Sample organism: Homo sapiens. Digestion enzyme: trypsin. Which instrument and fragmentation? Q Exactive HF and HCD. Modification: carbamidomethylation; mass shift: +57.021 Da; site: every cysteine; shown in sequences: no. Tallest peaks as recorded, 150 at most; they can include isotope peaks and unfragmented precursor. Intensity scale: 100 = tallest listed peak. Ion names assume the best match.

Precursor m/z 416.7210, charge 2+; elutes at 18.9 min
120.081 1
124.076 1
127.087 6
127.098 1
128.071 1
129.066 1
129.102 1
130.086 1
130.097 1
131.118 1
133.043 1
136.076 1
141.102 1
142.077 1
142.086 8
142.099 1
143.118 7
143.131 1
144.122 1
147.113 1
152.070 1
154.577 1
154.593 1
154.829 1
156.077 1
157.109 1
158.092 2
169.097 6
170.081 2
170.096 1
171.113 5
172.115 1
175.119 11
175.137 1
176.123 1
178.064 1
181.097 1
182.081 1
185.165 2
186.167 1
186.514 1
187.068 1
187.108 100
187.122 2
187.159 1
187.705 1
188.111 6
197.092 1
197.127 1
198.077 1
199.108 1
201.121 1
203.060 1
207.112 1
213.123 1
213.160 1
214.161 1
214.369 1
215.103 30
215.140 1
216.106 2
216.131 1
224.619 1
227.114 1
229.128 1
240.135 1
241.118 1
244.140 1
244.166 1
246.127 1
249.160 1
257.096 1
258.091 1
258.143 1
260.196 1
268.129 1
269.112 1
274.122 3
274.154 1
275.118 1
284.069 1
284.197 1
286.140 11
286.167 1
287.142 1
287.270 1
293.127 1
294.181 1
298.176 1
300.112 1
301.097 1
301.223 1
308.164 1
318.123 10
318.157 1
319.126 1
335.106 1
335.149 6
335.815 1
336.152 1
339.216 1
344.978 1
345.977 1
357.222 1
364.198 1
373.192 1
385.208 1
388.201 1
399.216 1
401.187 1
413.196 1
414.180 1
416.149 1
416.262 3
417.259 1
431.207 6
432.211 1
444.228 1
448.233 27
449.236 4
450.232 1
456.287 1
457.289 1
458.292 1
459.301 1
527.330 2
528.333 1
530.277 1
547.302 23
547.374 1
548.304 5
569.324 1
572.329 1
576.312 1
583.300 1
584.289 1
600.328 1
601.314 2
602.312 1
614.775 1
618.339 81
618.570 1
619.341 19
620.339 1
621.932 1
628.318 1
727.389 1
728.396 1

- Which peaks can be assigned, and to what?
  - y1+, 175.119
- y2+, 335.149
- y3+, 448.233
- y4+, 547.302
- y4++, 274.154
- y5+, 618.339
- b2+, 215.103
- b3+, 286.140
- b4+, 385.208
- y1-H2O+, 157.109
- y1-NH3+, 158.092
- y2-NH3+, 318.123
- y3-NH3+, 431.207
- y4-NH3+, 530.277
- y5-NH3+, 601.314
- b2-H2O+, 197.092
- b3-H2O+, 268.129
- a2+, 187.108
- a3+, 258.143
- internal VA-CO, 143.118
- internal VA, 171.113
- internal VL-CO, 185.165
- internal VL, 213.160
- internal LC-CO, 246.127
- internal LC, 274.122
- internal AVL, 284.197
- internal VLC, 373.192
- internal AVLC, 444.228
- immonium C(cam), 133.043
- internal VA-CO iso1, 144.122
- internal VA iso1, 172.115
- y1+ iso1, 176.123
- internal VL-CO iso1, 186.167
- b2+ iso1, 216.106
- b3+ iso1, 287.142
- y2-NH3+ iso1, 319.126
- y2+ iso1, 336.152
- y3-NH3+ iso1, 432.211
- y3+ iso1, 449.236
- y4+ iso1, 548.304
- y5-NH3+ iso1, 602.312
- y5+ iso1, 619.341

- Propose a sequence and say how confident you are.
  1. DVAVLCR	0.99

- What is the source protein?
  CD5 antigen-like (CD5L, O43866), residues 57 to 63.